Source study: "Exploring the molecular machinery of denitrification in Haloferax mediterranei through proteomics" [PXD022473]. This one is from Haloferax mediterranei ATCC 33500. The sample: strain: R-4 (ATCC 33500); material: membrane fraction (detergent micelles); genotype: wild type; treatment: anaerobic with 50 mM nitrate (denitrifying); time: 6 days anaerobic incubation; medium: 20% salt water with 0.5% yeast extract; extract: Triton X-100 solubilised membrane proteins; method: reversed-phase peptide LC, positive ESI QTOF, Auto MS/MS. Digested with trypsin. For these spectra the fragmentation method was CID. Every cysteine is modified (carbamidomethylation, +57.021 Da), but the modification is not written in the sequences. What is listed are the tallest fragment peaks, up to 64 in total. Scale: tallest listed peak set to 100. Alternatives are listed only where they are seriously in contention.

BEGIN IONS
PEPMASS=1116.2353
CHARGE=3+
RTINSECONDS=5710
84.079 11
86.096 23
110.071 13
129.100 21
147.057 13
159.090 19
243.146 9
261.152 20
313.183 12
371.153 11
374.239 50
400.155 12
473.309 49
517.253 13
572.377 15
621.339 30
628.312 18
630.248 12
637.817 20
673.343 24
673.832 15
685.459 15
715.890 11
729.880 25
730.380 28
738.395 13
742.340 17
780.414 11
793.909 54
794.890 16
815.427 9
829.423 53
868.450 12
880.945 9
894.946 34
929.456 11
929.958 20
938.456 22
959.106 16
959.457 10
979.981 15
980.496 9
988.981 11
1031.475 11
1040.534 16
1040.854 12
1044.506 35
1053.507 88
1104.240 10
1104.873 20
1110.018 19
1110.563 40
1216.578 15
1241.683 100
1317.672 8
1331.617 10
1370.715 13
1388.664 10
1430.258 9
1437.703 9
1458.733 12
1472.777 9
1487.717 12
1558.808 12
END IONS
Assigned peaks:
84.079	imm. K-NH3
86.096	imm. L/I
110.071	imm. H
129.100	y1-H2O
159.090	imm. W
243.146	y2-H2O
261.152	y2
371.153	internal PTGD
374.239	y3
473.309	y4
517.253	b9^2
572.377	y5
621.339	y11^2
628.312	b5
637.817	b11^2
673.343	b12^2
685.459	y6
729.880	b13^2
730.380	b13^2 isotope
742.340	b6
793.909	b14^2
829.423	b15^2
880.945	y16^2
894.946	b16^2
929.456	b17-H2O^2
929.958	b17-NH3^2
938.456	b17^2
979.981	b18-H2O^2
988.981	b18^2
1044.506	b19-H2O^2
1053.507	b19^2
1110.563	precursor-NH3^3
1241.683	y11
1331.617	b24^2
1370.715	y12
1437.703	b26^2
1458.733	b13
1558.808	y14
Matches:
1) IDVHYNPGHIQAIQAMSTEPTGDWLVVLNK (99%)
Elemental formula: C150H232N40O45S
Precursor mass error: +0.7 ppm
Explained intensity: 75%
Cleavages seen: 17 of 29
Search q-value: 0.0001
Source protein: Nitrous-oxide reductase (nosZ, I3R9L6)
Position in protein: 457-486